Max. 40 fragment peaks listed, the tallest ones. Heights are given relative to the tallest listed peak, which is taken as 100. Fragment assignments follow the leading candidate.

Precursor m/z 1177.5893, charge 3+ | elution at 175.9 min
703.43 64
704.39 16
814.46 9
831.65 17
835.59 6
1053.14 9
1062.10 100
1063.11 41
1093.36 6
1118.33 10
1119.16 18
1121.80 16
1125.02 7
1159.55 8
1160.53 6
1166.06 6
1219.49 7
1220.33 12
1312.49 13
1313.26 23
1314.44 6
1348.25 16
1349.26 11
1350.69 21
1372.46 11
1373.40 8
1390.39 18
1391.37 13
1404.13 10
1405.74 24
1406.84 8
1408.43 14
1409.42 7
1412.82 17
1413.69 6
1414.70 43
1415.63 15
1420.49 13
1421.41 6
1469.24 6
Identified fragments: {"1062.10": "y17++", "703.43": "y4", "1414.70": "b26++", "1405.74": "b26-H2O++", "1350.69": "b25++", "1412.82": "y24++", "831.65": "y5", "704.39": "y4 M+1", "1348.25": "y23++", "1312.49": "y22++", "1053.14": "y17-H2O++", "814.46": "y5-NH3", "1219.49": "y20++", "1469.24": "y25++", "1093.36": "b10", "835.59": "y12++"}
Candidate: SLYDDIEAGETTLPGDAIHTMIENLQPETK[+229.1629]
Estimated confidence: 0.90
Could also be: none
Elemental formula: C150[13C]4H245N36[15N]O55S
Monoisotopic mass: 3529.7337 Da
Error: +3.5 ppm
Backbone bonds with an ion: 9 of 29
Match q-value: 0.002
Species: Mus musculus
Residues whose order the peaks leave open: S1-D5, G9-E10, T11-L13, P14-I18, H19-L25, P27-K30

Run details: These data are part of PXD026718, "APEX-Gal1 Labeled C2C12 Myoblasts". The sample comes from Mus musculus. Peptides were produced with trypsin as the protease. Note that the data were acquired on Orbitrap Fusion with CID fragmentation. Expect fragment mass errors of up to 0.5 m/z.